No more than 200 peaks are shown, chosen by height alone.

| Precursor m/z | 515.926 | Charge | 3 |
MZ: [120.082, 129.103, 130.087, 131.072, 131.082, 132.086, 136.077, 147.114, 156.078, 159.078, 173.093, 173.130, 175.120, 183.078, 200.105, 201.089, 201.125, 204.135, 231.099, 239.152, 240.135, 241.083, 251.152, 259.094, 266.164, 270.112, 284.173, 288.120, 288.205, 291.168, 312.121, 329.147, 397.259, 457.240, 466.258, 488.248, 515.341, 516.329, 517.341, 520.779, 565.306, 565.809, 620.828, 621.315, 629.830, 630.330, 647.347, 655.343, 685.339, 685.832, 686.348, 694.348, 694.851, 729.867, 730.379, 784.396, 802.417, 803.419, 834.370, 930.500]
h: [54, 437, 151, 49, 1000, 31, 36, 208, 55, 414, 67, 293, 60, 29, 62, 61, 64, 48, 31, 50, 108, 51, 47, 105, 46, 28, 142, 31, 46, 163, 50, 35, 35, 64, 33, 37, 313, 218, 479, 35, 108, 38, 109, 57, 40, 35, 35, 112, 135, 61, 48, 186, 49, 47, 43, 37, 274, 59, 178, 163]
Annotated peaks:
y1 +K 147.114
y2 +H 284.173
y3 +L 397.259
y5 +EE 655.343
y6 +F 802.417
y7 +K 930.500
y9++ +AQ 565.306
y10++ +E 629.830
y11++ +E 694.348
y12++ +A 729.867
b2 +SA 159.078
b3 +E 288.120
y1-H2O 129.103
y1-NH3 130.087
y2-H2O 266.164
y6-H2O 784.396
y7-NH3++ 457.240
y8-H2O++ 520.779
y10-H2O++ 620.828
y10-NH3++ 621.315
y11-H2O++ 685.339
y11-NH3++ 685.832
b3-H2O 270.112
a2 131.082
internal AE-CO 173.093
internal AE-H2O 183.078
internal AQ 200.105
internal AE 201.089
internal EE-CO 231.099
internal EE-H2O 241.083
internal LH 251.152
internal EE 259.094
internal EAQ 329.147
imm(F) 120.082
a2 13C 132.086
y9++ 13C 565.809
y10++ 13C 630.330
y11++ 13C 694.851
y6 13C 803.419
Sequence: SAEEAQKFEELHK
Confidence: 0.99
Mods: none
Theoretical neutral mass: 1544.7471 Da
Intensity explained: 66%
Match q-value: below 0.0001
Residues the ladder does not order: A5-Q6

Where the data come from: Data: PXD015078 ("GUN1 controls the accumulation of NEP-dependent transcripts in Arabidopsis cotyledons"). The analysed material came from Arabidopsis thaliana. The sample: strain: Col-0; genotype: wild type; material: seedlings (cotyledons); treatment: lincomycin; time: 6 days after sowing; extract: soluble protein fraction. The protein sample was treated with trypsin for digestion. Measurements were performed with Q Exactive as the instrument.